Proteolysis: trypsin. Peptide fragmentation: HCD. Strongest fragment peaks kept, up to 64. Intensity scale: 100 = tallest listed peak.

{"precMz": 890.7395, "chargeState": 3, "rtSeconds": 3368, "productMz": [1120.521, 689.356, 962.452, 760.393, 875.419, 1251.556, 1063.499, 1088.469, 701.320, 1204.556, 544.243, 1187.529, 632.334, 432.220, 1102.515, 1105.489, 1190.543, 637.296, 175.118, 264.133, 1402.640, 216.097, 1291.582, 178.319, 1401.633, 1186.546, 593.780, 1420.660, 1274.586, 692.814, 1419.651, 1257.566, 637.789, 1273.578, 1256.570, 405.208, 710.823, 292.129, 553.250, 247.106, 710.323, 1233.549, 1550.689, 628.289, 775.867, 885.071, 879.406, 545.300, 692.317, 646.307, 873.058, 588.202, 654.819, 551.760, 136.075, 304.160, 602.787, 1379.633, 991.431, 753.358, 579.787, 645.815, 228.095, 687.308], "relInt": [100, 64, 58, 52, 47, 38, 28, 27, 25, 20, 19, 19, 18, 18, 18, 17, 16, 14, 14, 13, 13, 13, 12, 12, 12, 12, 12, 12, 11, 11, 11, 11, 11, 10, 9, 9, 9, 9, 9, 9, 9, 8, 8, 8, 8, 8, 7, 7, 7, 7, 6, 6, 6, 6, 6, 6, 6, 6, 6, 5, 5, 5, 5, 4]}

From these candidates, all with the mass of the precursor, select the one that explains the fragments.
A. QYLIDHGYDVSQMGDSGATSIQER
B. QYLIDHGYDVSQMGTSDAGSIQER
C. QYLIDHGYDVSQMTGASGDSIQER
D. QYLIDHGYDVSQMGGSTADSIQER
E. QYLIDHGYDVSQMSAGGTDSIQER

(B)
Matches (b and y ions) = 20 for A, 25 for B, 20 for C, 20 for D and 20 for E.

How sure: firm, 99%
Assignments: 136.075 [Y immonium]; 175.118 [y1]; 216.097 [int SQ]; 264.133 [a2]; 292.129 [b2]; 304.160 [y2]; 405.208 [b3]; 432.220 [y3]; 544.243 [b9-H2O++]; 545.300 [y4]; 551.760 [y11-H2O++]; 553.250 [b9++]; 593.780 [b10-H2O++]; 602.787 [b10++]; 632.334 [y5]; 637.296 [b11-H2O++]; 637.789 [b11-NH3++]; 646.307 [b11++]; 689.356 [y6]; 701.320 [b12-H2O++]; 710.323 [b12++]; 710.823 [b12++ iso1]; 753.358 [b6-NH3]; 760.393 [y7]; 875.419 [y8]; 885.071 [parent-NH3+++]; 962.452 [y9]; 991.431 [b18++]; 1063.499 [y10]; 1088.469 [b9-NH3]; 1102.515 [y11-H2O]; 1105.489 [b9]; 1120.521 [y11]; 1186.546 [b10-H2O]; 1187.529 [b10-NH3]; 1204.556 [b10]; 1233.549 [y12-H2O]; 1251.556 [y12]; 1273.578 [b11-H2O]; 1274.586 [b11-H2O iso1]; 1291.582 [b11]; 1379.633 [y13]; 1401.633 [b12-H2O]; 1402.640 [b12-NH3]; 1419.651 [b12]; 1420.660 [b12 iso1]; 1550.689 [b13]